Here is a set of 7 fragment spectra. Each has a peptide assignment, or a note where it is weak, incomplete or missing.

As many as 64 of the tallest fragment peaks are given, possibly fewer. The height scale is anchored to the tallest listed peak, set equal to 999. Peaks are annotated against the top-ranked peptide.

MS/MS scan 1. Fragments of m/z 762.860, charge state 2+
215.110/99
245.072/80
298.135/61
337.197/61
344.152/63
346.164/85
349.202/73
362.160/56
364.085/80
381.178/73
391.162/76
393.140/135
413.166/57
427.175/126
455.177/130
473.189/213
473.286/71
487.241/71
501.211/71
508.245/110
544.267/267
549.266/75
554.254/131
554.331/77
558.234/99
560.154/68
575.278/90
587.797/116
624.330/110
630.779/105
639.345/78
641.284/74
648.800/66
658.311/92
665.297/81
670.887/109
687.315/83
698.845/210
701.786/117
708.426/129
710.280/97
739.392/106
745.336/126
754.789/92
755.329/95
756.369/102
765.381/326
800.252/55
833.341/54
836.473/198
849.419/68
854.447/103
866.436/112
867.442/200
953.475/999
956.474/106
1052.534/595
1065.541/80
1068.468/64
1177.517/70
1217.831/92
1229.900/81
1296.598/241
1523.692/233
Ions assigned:
| m/z | ion |
|---|---|
| 349.20 | y3 |
| 624.33 | y5 |
| 866.44 | y7 |
| 953.48 | y8 |
| 1052.53 | y9 |
| 1296.60 | y11 |
| 648.80 | y11++ |
| 344.15 | b3 |
| 473.19 | b4 |
| 849.42 | y7-NH3 |
| 455.18 | b4-H2O |
| 554.25 | b5-H2O |
| 641.28 | b6-H2O |
Putative IDs: {"EVN[Deamidated]EVSQNFQTTK": 0.98}
Monoisotopic mass: 1523.7104 Da

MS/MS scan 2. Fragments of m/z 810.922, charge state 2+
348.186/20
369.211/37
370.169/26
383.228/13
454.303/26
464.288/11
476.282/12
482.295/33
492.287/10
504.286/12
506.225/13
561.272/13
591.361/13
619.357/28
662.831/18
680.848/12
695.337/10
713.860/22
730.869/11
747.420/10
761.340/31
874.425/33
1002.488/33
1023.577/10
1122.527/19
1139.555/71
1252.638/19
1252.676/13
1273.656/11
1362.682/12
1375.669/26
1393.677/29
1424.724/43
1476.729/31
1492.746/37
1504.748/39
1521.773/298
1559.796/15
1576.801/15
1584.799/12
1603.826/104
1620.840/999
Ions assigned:
| m/z | ion |
|---|---|
| 348.19 | y3 |
| 761.34 | y6 |
| 874.43 | y7 |
| 1002.49 | y8 |
| 1139.56 | y9 |
| 1252.64 | y10 |
| 1424.72 | y12 |
| 1521.77 | y13 |
| 369.21 | b4 |
| 482.30 | b5 |
| 619.36 | b6 |
| 747.42 | b7 |
| 1023.58 | b9 |
| 1273.66 | b11 |
| 680.85 | b12++ |
| 1122.53 | y9-NH3 |
| 561.27 | y9-H2O++ |
| 1504.75 | y13-NH3 |
| 464.29 | b5-H2O |
| 454.30 | a5 |
| 591.36 | a6 |
| 1620.84 | precursor |
| 383.23 | int PTAI |
Putative IDs: {"VPTAIHQLYLDSNK with a sodium ion in place of a proton (+21.982 Da) (unlocalised)": 0.90}

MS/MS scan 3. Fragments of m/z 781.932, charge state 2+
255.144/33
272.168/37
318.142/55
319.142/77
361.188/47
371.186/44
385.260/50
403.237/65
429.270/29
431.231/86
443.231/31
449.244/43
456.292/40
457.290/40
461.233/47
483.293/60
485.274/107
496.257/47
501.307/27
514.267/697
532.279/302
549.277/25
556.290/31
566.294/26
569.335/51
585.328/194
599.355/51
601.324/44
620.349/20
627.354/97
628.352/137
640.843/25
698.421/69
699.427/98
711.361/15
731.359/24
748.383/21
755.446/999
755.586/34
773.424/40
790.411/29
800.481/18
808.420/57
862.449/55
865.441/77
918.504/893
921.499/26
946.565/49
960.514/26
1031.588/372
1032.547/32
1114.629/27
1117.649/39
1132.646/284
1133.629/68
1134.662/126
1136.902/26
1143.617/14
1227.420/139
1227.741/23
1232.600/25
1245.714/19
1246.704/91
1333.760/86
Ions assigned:
| m/z | ion |
|---|---|
| 272.17 | y2 |
| 385.26 | y3 |
| 456.29 | y4 |
| 585.33 | y5 |
| 698.42 | y6 |
| 755.45 | y7 |
| 918.50 | y8 |
| 1031.59 | y9 |
| 1132.65 | y10 |
| 1245.71 | y11 |
| 318.14 | b3 |
| 431.23 | b4 |
| 532.28 | b5 |
| 808.42 | b7 |
| 865.44 | b8 |
| 255.14 | y2-NH3 |
| 1114.63 | y10-H2O |
| 514.27 | b5-H2O |
| 627.35 | b6-H2O |
| 790.41 | b7-H2O |
| 960.51 | b9-H2O |
| 773.42 | precursor-NH3++ |
Putative IDs: {"[Delta:H(2)C(2)]-AGYLTLYGIEALPR": 0.80}

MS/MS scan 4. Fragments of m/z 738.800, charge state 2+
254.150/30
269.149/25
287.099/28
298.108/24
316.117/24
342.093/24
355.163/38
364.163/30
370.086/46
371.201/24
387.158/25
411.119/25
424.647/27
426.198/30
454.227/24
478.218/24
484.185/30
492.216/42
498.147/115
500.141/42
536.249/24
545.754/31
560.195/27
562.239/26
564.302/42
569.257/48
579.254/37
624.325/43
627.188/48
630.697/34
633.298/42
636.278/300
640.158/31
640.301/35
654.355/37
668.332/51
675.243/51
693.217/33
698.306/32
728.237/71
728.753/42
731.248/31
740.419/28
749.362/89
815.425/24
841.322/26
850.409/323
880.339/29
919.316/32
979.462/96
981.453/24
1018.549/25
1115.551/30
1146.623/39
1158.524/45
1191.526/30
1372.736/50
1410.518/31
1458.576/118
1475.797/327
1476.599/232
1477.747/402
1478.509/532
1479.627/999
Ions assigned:
| m/z | ion |
|---|---|
| 364.16 | y3 |
| 492.22 | y4 |
| 579.25 | y5 |
| 636.28 | y6 |
| 749.36 | y7 |
| 850.41 | y8 |
| 979.46 | y9 |
| 370.09 | b2 |
| 498.15 | b3 |
| 627.19 | b4 |
| 728.24 | b5 |
| 841.32 | b6 |
| 880.34 | b7-H2O |
| 342.09 | a2 |
Putative IDs: {"C[Cysteinyl]FQETIGSQC[Carbamidomethyl]GK": 0.85}
Monoisotopic mass: 1475.5843 Da

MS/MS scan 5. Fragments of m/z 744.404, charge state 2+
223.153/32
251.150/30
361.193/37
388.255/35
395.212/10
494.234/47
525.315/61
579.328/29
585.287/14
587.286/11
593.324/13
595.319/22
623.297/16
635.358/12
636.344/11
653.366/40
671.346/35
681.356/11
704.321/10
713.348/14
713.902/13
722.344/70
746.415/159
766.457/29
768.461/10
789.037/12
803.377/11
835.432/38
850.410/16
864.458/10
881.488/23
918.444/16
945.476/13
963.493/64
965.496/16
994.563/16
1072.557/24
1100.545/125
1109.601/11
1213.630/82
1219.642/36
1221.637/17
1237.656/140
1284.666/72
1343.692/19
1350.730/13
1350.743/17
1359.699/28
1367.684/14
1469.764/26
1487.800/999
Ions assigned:
| m/z | ion |
|---|---|
| 388.26 | y4 |
| 525.32 | y5 |
| 653.37 | y6 |
| 766.46 | y7 |
| 881.49 | y8 |
| 994.56 | y9 |
| 1109.60 | y10 |
| 1237.66 | y11 |
| 1350.74 | y12 |
| 251.15 | b2 |
| 494.23 | b4 |
| 722.34 | b6 |
| 835.43 | b7 |
| 963.49 | b8 |
| 1100.55 | b9 |
| 1213.63 | b10 |
| 1284.67 | b11 |
| 671.35 | b12++ |
| 636.34 | y6-NH3 |
| 864.46 | y8-NH3 |
| 1219.64 | y11-H2O |
| 361.19 | b3-H2O |
| 945.48 | b8-H2O |
| 223.15 | a2 |
| 1072.56 | a9 |
| 1487.80 | precursor |
Putative IDs: {"HIQN[Deamidated]IDIQHLAGK": 0.98}
Monoisotopic mass: 1486.7892 Da

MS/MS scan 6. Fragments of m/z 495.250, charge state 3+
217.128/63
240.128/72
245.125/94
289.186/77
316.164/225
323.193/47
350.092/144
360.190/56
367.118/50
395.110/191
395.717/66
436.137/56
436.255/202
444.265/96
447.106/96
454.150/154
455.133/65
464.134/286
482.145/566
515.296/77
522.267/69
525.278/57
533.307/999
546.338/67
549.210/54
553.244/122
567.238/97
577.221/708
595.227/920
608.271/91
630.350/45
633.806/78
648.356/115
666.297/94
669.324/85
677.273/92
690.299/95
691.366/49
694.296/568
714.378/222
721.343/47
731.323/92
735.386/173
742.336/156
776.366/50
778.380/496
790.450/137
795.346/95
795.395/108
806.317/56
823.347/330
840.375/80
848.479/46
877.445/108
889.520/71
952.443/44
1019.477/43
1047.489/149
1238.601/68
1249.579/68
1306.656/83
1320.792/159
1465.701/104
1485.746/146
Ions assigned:
| m/z | ion |
|---|---|
| 289.19 | y3 |
| 436.26 | y4 |
| 533.31 | y5 |
| 790.45 | y7 |
| 889.52 | y8 |
| 395.11 | b3 |
| 482.15 | b4 |
| 595.23 | b5 |
| 694.30 | b6 |
| 823.35 | b7 |
| 633.81 | b11++ |
| 669.32 | b12++ |
| 1306.66 | y12-NH3 |
| 464.13 | b4-H2O |
| 577.22 | b5-H2O |
| 677.27 | b6-NH3 |
| 806.32 | b7-NH3 |
| 1249.58 | b11-NH3 |
| 367.12 | a3 |
| 454.15 | a4 |
| 567.24 | a5 |
| 666.30 | a6 |
| 795.35 | a7 |
| 316.16 | int PFA |
Putative IDs: {"C[Carbamidomethyl]N[Ammonia-loss]HSLVEKPFAAK": 0.75}

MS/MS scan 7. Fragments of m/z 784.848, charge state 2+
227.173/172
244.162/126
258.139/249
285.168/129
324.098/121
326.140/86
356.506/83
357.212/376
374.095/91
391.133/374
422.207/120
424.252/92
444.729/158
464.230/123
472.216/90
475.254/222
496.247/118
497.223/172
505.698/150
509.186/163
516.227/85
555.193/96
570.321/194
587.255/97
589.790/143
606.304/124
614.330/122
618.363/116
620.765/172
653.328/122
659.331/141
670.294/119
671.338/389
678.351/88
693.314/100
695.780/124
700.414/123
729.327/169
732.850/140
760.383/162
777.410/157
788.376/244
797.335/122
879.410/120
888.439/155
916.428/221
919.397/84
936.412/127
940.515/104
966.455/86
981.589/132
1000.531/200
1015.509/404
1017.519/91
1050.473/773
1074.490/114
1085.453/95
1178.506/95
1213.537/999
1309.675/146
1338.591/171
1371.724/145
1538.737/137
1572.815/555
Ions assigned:
| m/z | ion |
|---|---|
| 391.13 | y3 |
| 659.33 | b5 |
| 788.38 | b6 |
| 916.43 | b7 |
| 1015.51 | b8 |
| 589.79 | b9++ |
| 1338.59 | b10 |
| 760.38 | a6 |
| 888.44 | a7 |
Putative IDs: {"FVFHQEQVYC[Carbamidomethyl]PD": 0.70}

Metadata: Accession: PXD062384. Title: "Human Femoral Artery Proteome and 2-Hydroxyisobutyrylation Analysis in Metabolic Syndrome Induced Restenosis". The sample originates from Homo sapiens. Digest: trypsin. Recorded on timsTOF Pro. The software merged each recognised isotope cluster into one peak at charge 1.